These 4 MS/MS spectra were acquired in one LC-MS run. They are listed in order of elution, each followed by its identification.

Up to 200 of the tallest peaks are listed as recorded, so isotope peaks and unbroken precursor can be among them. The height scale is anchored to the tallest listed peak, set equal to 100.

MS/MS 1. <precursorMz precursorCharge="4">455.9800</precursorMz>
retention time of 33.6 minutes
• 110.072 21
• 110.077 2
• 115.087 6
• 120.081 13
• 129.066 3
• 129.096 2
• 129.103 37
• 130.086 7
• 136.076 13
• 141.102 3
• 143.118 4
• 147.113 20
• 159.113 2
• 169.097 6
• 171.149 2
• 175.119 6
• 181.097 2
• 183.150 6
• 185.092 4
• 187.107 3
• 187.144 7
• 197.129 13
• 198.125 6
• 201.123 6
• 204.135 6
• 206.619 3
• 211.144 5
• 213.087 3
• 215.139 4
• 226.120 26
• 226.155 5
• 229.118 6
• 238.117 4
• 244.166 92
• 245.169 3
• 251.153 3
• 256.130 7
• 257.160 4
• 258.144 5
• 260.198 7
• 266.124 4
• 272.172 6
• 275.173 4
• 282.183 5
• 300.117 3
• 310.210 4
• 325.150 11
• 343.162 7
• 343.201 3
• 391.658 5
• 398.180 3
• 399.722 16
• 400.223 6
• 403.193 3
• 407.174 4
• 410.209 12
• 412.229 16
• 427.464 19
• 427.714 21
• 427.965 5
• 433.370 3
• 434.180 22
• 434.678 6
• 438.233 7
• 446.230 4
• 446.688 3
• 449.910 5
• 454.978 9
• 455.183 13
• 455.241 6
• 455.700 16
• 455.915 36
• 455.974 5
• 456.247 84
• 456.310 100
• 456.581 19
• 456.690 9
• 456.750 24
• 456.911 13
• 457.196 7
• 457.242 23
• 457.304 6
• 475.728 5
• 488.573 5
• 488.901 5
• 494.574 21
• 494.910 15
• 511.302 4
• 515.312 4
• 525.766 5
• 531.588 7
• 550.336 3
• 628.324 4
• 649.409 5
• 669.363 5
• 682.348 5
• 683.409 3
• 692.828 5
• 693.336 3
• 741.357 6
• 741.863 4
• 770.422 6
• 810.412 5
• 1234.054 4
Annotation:
| m/z | ion |
|---|---|
| 147.113 | y1 +K |
| 275.173 | y2 +Q |
| 412.229 | y3 +H |
| 206.619 | y3++ |
| 511.302 | y4 +V |
| 669.363 | y6 +SA |
| 770.422 | y7 +T |
| 692.828 | y12++ |
| 741.357 | y13++ +P |
| 494.574 | y13+++ |
| 211.144 | b2 +LP |
| 129.103 | y1-H2O |
| 130.086 | y1-NH3 |
| 257.160 | y2-H2O |
| 258.144 | y2-NH3 |
| 183.150 | a2 |
| 300.117 | int(PSD) |
| 110.072 | Imm-H |
| 120.081 | Imm-F |
| 494.910 | y13+++ iso1 |
| 693.336 | y12++ iso1 |
| 741.863 | y13++ iso1 |
Peptide call: LPQ[Deamidated]PSDQHFTSAVHQK
Est. probability: 90%
Next best: n/a
Protein: Unconventional myosin-VI (MYO6, Q9UM54)
Taxon: Homo sapiens

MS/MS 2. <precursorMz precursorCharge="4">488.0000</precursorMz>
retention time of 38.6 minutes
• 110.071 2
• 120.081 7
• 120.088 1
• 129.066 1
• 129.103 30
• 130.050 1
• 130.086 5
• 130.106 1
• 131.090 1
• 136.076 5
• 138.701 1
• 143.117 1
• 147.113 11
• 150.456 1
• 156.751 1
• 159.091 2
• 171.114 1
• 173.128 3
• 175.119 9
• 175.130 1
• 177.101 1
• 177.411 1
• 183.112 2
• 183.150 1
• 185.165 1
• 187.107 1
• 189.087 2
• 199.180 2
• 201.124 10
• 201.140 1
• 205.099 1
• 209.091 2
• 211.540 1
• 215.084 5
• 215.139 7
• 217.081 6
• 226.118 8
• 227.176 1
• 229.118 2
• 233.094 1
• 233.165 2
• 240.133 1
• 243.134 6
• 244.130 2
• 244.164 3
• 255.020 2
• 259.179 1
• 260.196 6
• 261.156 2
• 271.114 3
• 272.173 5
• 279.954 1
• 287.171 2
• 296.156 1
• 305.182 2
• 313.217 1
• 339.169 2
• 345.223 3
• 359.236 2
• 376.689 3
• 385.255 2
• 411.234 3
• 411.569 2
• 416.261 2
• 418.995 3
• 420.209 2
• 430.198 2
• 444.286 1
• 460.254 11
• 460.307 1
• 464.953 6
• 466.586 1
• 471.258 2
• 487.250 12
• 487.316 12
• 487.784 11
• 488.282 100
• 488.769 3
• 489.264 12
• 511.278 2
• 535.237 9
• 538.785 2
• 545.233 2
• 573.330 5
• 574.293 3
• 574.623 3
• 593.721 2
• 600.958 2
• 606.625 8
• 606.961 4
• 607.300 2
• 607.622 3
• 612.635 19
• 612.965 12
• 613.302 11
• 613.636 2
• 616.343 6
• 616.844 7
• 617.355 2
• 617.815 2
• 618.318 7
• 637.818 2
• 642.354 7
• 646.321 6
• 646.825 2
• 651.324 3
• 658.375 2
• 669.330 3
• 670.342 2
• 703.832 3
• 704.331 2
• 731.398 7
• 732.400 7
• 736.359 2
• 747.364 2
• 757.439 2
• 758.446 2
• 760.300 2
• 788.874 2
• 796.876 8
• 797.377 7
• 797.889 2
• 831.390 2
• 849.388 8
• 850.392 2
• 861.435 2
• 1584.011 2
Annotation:
| m/z | ion |
|---|---|
| 147.113 | y1 +K |
| 305.182 | y3 +SA |
| 420.209 | y4 +D |
| 535.237 | y5 +D |
| 849.388 | y8 +NSL |
| 538.785 | y10++ +VK |
| 574.293 | y11++ +A |
| 617.815 | y12++ +S |
| 646.321 | y13++ +G |
| 703.832 | y14++ +D |
| 796.876 | y15++ +W |
| 612.635 | y17+++ +DK |
| 229.118 | b2 +ID |
| 651.324 | b12++ |
| 129.103 | y1-H2O |
| 130.086 | y1-NH3 |
| 287.171 | y3-H2O |
| 831.390 | y8-H2O |
| 637.818 | y13-NH3++ |
| 201.124 | a2 |
| 545.233 | int(DKWD) |
| 159.091 | Imm-W |
| 130.106 | y1-H2O iso1 |
| 131.090 | y1-NH3 iso1 |
| 612.965 | y17+++ iso1 |
| 613.302 | y17+++ iso2 |
| 613.636 | y17+++ iso3 |
| 646.825 | y13++ iso1 |
| 704.331 | y14++ iso1 |
| 797.377 | y15++ iso1 |
| 850.392 | y8 iso1 |
Peptide call: IDKWDGSAVKNSLDDSAK
Est. probability: 90%
Next best: n/a
Protein: Signal peptidase complex subunit 2 (SPCS2, Q15005)
Taxon: Homo sapiens

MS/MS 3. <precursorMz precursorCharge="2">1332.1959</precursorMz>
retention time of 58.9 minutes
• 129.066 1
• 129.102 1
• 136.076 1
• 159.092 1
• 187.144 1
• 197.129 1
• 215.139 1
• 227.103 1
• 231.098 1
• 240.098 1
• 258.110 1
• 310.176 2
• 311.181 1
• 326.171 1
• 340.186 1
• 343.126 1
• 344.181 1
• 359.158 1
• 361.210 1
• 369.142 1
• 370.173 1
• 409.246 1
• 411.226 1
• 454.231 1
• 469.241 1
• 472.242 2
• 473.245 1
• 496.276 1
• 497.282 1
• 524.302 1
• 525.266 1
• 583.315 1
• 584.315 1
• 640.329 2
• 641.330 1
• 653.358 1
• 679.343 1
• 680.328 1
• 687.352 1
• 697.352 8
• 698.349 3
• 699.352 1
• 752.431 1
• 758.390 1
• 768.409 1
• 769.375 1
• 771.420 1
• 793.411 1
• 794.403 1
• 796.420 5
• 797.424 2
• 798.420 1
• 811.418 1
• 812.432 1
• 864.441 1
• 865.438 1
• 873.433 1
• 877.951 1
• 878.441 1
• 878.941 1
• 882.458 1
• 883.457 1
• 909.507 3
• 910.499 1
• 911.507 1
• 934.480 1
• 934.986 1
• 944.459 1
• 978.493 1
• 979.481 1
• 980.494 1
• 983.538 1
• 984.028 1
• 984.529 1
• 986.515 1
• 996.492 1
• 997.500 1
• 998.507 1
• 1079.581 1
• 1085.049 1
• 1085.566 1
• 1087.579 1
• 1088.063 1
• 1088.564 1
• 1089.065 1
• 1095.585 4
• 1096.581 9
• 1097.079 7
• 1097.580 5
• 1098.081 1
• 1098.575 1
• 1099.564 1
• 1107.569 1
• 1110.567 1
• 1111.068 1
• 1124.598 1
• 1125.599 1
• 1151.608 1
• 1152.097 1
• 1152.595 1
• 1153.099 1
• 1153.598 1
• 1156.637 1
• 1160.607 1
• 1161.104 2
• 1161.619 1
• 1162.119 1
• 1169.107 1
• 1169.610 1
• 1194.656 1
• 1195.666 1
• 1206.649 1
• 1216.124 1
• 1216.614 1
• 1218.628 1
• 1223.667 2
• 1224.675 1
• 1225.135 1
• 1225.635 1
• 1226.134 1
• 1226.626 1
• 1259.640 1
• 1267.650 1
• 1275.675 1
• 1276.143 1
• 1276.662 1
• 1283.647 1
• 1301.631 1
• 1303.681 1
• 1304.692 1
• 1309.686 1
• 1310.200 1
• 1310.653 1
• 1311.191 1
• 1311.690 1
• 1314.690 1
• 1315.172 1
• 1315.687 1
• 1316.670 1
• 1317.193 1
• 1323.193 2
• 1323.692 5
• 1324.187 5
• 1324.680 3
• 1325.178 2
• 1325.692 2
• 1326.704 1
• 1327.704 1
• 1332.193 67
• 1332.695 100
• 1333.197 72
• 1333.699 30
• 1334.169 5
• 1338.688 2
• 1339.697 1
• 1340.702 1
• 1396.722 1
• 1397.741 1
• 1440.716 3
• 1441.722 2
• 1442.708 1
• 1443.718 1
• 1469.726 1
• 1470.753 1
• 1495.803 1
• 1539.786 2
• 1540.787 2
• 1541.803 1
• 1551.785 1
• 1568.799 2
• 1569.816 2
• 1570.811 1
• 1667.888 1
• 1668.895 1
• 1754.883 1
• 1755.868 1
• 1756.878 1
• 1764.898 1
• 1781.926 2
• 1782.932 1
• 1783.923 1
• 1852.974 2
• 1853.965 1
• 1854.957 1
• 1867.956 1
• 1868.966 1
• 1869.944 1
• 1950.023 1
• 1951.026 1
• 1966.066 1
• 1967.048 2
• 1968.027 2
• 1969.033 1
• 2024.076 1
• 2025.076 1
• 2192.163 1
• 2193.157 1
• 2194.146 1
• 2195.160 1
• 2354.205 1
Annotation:
| m/z | ion |
|---|---|
| 310.176 | y2 +YK |
| 409.246 | y3 +V |
| 496.276 | y4 +S |
| 583.315 | y5 +S |
| 640.329 | y6 +G |
| 697.352 | y7 +G |
| 796.420 | y8 +V |
| 909.507 | y9 +I |
| 1095.585 | y10 +W |
| 1194.656 | y11 +V |
| 1440.716 | y13 +DM |
| 1539.786 | y14 +V |
| 1667.888 | y15 +K |
| 1781.926 | y16 +N |
| 1852.974 | y17 +A |
| 1966.066 | y18 +L |
| 983.538 | y18++ |
| 2192.163 | y20 +PE |
| 1096.581 | y20++ |
| 1160.607 | y21++ +Q |
| 1225.135 | y22++ +E |
| 215.139 | b2 +LT |
| 344.181 | b3 +E |
| 472.242 | b4 +Q |
| 811.418 | b7 +PEL |
| 882.458 | b8 +A |
| 996.492 | b9 +N |
| 1124.598 | b10 +K |
| 1223.667 | b11 +V |
| 1338.688 | b12 +D |
| 1469.726 | b13 +M |
| 1568.799 | b14 +V |
| 1754.883 | b15 +W |
| 877.951 | b15++ |
| 1867.956 | b16 +I |
| 934.480 | b16++ |
| 1967.048 | b17 +V |
| 984.028 | b17++ |
| 2024.076 | b18 +G |
| 2354.205 | b22 |
| 129.102 | y1-H2O |
| 679.343 | y7-H2O |
| 1764.898 | y16-NH3 |
| 1087.579 | y20-H2O++ |
| 1088.063 | y20-NH3++ |
| 1151.608 | y21-H2O++ |
| 1152.097 | y21-NH3++ |
| 1216.124 | y22-H2O++ |
| 197.129 | b2-H2O |
| 326.171 | b3-H2O |
| 454.231 | b4-H2O |
| 680.328 | b6-H2O |
| 793.411 | b7-H2O |
| 794.403 | b7-NH3 |
| 864.441 | b8-H2O |
| 978.493 | b9-H2O |
| 979.481 | b9-NH3 |
| 1107.569 | b10-NH3 |
| 1206.649 | b11-NH3 |
| 1551.785 | b14-NH3 |
| 1950.023 | b17-NH3 |
| 1169.107 | b22-NH3++ |
| 187.144 | a2 |
| 1195.666 | a11 |
| 1323.193 | prec-H2O++ |
| 1323.692 | prec-NH3++ |
| 1332.193 | prec++ |
| 227.103 | int(PE) |
| 231.098 | int(TE) |
| 240.098 | int(EQ-H2O) |
| 258.110 | int(EQ) |
| 340.186 | int(PEL) |
| 359.158 | int(TEQ) |
| 411.226 | int(PELA) |
| 525.266 | int(PELAN) |
| 653.358 | int(PELANK) |
| 136.076 | Imm-Y |
| 159.092 | Imm-W |
| 311.181 | y2 iso1 |
| 473.245 | b4 iso1 |
| 497.282 | y4 iso1 |
| 584.315 | y5 iso1 |
| 641.330 | y6 iso1 |
| 698.349 | y7 iso1 |
| 699.352 | y7 iso2 |
| 797.424 | y8 iso1 |
| 865.438 | b8-H2O iso1 |
| 883.457 | b8 iso1 |
| 984.529 | b17++ iso1 |
| 997.500 | b9 iso1 |
| 998.507 | b9 iso2 |
| 1088.564 | y20-NH3++ iso1 |
| 1089.065 | y20-NH3++ iso2 |
| 1097.079 | y20++ iso1 |
| 1097.580 | y20++ iso2 |
| 1098.081 | y20++ iso3 |
| 1125.599 | b10 iso1 |
| 1152.595 | y21-NH3++ iso1 |
| 1153.099 | y21-NH3++ iso2 |
| 1153.598 | y21-NH3++ iso3 |
| 1161.104 | y21++ iso1 |
| 1169.610 | b22-NH3++ iso1 |
| 1224.675 | b11 iso1 |
| 1225.635 | y22++ iso1 |
| 1226.134 | y22++ iso2 |
| 1226.626 | y22++ iso3 |
| 1324.187 | prec-NH3++ iso1 |
| 1324.680 | prec-NH3++ iso2 |
| 1325.178 | prec-NH3++ iso3 |
| 1332.695 | prec++ iso1 |
| 1333.197 | prec++ iso2 |
| 1333.699 | prec++ iso3 |
| 1339.697 | b12 iso1 |
| 1340.702 | b12 iso2 |
| 1441.722 | y13 iso1 |
| 1540.787 | y14 iso1 |
| 1541.803 | y14 iso2 |
| 1668.895 | y15 iso1 |
| 1782.932 | y16 iso1 |
| 1783.923 | y16 iso2 |
| 1853.965 | y17 iso1 |
| 1854.957 | y17 iso2 |
| 1868.966 | b16 iso1 |
| 1951.026 | b17-NH3 iso1 |
| 2025.076 | b18 iso1 |
| 2193.157 | y20 iso1 |
| 2194.146 | y20 iso2 |
| 2195.160 | y20 iso3 |
Peptide call: LTEQPELANKVDMVWIVGGSSVYK
Est. probability: 99%
Next best: n/a
Protein: Dihydrofolate reductase (DHFR, P00374)
Taxon: Homo sapiens

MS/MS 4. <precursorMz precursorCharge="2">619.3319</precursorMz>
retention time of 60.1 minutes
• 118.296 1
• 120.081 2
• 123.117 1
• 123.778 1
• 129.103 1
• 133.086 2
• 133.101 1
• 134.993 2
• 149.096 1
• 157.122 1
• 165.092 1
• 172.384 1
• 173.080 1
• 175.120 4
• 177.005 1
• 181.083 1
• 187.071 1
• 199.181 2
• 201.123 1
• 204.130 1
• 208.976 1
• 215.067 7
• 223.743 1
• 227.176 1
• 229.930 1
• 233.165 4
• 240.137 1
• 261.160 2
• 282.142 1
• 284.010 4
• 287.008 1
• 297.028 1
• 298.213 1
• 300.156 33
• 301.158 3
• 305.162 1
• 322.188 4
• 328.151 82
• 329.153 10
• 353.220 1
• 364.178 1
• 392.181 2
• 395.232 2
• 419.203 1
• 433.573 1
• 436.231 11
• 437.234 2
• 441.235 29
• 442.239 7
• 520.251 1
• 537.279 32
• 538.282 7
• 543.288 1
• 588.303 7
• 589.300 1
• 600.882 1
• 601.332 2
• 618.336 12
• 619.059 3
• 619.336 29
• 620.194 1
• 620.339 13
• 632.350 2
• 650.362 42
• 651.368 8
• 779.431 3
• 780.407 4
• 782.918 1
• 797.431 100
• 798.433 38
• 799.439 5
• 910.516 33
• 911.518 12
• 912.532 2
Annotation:
| m/z | ion |
|---|---|
| 175.120 | y1 +R |
| 322.188 | y2 +F |
| 436.231 | y3 +N |
| 537.279 | y4 +T |
| 650.362 | y5 +L |
| 797.431 | y6 +F |
| 910.516 | y7 +L |
| 215.067 | b2 +[Acetyl]-GD |
| 328.151 | b3 +L |
| 441.235 | b4 +L |
| 588.303 | b5 +F |
| 305.162 | y2-NH3 |
| 419.203 | y3-NH3 |
| 520.251 | y4-NH3 |
| 632.350 | y5-H2O |
| 780.407 | y6-NH3 |
| 187.071 | a2 |
| 300.156 | a3 |
| 619.336 | prec++ |
| 199.181 | int(LL-CO) |
| 227.176 | int(LL) |
| 233.165 | int(LF-CO) |
| 261.160 | int(LF) |
| 120.081 | Imm-F |
| 301.158 | a3 iso1 |
| 329.153 | b3 iso1 |
| 437.234 | y3 iso1 |
| 442.239 | b4 iso1 |
| 538.282 | y4 iso1 |
| 651.368 | y5 iso1 |
| 798.433 | y6 iso1 |
| 799.439 | y6 iso2 |
| 911.518 | y7 iso1 |
Peptide call: [Acetyl]-GDLLFLTNFR
Est. probability: 99%
Next best: n/a
Protein: Signal peptidase complex catalytic subunit SEC11C (SEC11C, Q9BY50)
Taxon: Homo sapiens

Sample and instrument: Sample organism: Homo sapiens. Proteins were cut into peptides with trypsin. The fragments were produced by HCD.